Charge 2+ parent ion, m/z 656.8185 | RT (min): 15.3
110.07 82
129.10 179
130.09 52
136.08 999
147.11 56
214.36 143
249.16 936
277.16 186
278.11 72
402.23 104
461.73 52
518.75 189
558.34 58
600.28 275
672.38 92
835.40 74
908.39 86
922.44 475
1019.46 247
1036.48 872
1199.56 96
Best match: LYNSM[Dioxidation]NRPGTK
Probability: 90%
Mods: dioxidation on M5
Calculated monoisotopic mass: 1311.6241 Da
Explained intensity: 94%
Cleavages seen: 8 of 10
Protein match: Annexin (DPMN_098065, A0A9D4R6A9)
Precursor neutral mass: 1311.622 Da
Order not shown by the fragments: P8-T10
Fragment annotation: 129.10 y1-H2O | 130.09 y1-NH3 | 136.08 Y immonium | 147.11 y1 | 249.16 a2 | 277.16 b2 | 278.11 int YN | 402.23 y4 | 461.73 y8^2 | 518.75 y9^2 | 558.34 y5 | 600.28 y10^2 | 672.38 y6 | 835.40 y7 | 922.44 y8 | 1019.46 y9-NH3 | 1036.48 y9 | 1199.56 y10

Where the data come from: The specimen is from Dreissena polymorpha. Digestion of the proteins employed trypsin. Mass spectrometer used: Q Exactive.